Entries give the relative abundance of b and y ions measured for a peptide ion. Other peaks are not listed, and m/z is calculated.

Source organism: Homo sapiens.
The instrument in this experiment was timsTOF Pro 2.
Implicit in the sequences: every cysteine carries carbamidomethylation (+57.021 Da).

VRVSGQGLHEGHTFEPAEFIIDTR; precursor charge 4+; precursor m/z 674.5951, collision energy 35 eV
276.167	53	y2
391.194	39	y3
467.764	58	b9++
504.278	56	y4
531.285	49	y9++
532.286	25	b10++
560.797	55	b11++
617.362	23	y5
627.357	9	b6
629.326	68	b12++
679.850	35	b13++
684.379	25	b7
753.384	46	b14++
764.430	100	y6
797.463	22	b8
817.905	66	b15++
893.473	46	y7
934.522	39	b9
964.510	9	y8
966.472	35	b18++
1040.006	53	b19++
1061.563	13	y9
1063.564	27	b10
1120.586	47	b11
1257.645	34	b12
1337.674	10	y11

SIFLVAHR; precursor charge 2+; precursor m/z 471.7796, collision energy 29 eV
201.123	10	b2
312.178	16	y2
348.192	22	b3
383.215	30	y3
461.276	28	b4
482.283	58	y4
595.367	57	y5
742.436	100	y6

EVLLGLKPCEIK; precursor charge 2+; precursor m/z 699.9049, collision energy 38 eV
229.118	62	b2
260.197	29	y2
342.202	26	b3
512.308	38	b5
549.270	45	y4
625.392	12	b6
646.323	100	y5
774.418	40	y6
887.502	77	y7
944.523	92	y8
1057.607	43	y9
1139.613	13	b10
1170.692	29	y10
1252.697	34	b11

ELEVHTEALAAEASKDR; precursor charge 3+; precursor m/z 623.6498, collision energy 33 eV
471.245	30	b4
505.273	94	y4
511.761	80	b9++
576.310	97	y5
608.304	65	b5
699.852	42	y13++
705.353	99	y6
709.352	39	b6
776.390	59	y7
838.394	100	b7
847.427	17	y8
909.431	36	b8
960.511	71	y9
1022.515	35	b9
1031.548	49	y10